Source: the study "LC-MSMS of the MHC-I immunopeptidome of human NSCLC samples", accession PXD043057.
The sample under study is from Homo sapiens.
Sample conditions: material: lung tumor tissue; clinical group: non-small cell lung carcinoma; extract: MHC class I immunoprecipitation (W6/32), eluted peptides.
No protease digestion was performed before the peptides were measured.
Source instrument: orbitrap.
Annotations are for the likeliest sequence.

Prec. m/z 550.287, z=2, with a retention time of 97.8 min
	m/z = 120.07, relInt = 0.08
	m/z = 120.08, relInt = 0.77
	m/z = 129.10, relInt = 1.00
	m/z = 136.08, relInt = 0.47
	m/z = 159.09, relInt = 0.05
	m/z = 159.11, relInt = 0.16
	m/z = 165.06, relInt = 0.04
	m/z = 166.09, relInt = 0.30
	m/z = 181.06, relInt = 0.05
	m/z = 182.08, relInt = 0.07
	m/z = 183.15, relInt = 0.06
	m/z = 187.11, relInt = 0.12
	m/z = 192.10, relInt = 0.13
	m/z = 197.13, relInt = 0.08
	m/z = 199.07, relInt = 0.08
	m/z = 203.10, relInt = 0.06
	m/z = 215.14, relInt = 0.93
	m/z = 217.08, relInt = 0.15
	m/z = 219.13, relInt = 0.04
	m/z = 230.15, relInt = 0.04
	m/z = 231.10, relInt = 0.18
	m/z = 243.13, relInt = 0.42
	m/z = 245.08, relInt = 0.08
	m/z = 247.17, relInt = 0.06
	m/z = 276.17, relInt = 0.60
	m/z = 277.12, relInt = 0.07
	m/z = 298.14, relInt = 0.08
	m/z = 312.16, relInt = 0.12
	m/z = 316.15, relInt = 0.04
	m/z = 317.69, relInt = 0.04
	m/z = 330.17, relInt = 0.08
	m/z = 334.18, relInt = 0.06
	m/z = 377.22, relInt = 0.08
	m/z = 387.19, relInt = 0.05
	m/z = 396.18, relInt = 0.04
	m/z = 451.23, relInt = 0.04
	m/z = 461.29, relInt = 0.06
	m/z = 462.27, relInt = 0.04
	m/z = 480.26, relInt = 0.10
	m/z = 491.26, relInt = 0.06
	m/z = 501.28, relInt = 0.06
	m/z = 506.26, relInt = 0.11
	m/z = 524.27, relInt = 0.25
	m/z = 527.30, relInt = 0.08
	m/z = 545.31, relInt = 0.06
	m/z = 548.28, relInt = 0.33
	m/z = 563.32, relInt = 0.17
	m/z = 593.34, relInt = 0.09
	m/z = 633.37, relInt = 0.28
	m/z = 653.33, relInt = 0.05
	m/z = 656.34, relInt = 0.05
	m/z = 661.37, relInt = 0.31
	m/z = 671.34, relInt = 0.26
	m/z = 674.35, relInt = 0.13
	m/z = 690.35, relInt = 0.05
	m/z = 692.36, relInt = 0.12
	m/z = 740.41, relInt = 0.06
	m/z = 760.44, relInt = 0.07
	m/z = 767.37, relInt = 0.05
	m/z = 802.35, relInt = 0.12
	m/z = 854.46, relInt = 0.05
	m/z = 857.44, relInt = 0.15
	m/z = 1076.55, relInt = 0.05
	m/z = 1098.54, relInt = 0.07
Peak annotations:
166.09 → y1 +F
396.18 → y3 +TE
524.27 → y4 +K
671.34 → y5 +F
857.44 → y7 +SV
243.13 → b2 +LE
330.17 → b3 +S
277.12 → y2-H2O
506.26 → y4-H2O
653.33 → y5-H2O
312.16 → b3-H2O
215.14 → a2
298.14 → internal-ESV-H2O
316.15 → internal-ESV
334.18 → internal-SVF
377.22 → internal-FKT
462.27 → internal-SVFK
120.08 → imm F
Sequences that fit: {"LESVFKTEF": "99%"}
Molecular formula: C52H78N10O16 | Theoretical neutral mass: 1098.5597 Da | Intensity explained: 39% | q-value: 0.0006 | Neutral mass: 1098.559 Da